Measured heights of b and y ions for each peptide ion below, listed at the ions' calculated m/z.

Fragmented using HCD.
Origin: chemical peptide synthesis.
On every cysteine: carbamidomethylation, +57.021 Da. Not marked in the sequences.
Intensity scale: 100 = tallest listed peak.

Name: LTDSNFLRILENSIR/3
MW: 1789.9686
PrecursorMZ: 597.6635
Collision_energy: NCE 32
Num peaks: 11
175.1190 3 y1
215.1390 9 b2
489.2780 4 y4
500.7986 2 y8 2+
557.3406 4 y9 2+
618.3206 5 y5
630.8748 5 y10 2+
687.8962 8 y11 2+
731.4046 36 y6
788.9257 100 y13 2+
839.4496 77 y14 2+

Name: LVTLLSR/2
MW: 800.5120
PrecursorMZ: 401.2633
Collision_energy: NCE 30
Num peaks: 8
175.1190 6 y1
213.1598 15 b2
262.1510 4 y2
314.2074 2 b3
375.2350 15 y3
488.3191 12 y4
589.3668 100 y5
688.4352 10 y6

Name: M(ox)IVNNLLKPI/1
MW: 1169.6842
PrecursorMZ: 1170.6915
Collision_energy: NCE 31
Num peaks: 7
229.1547 13 y2
261.1267 20 b2
357.2496 31 y3
360.1952 32 b3
588.2810 46 b5
701.3651 100 b6
814.4492 21 b7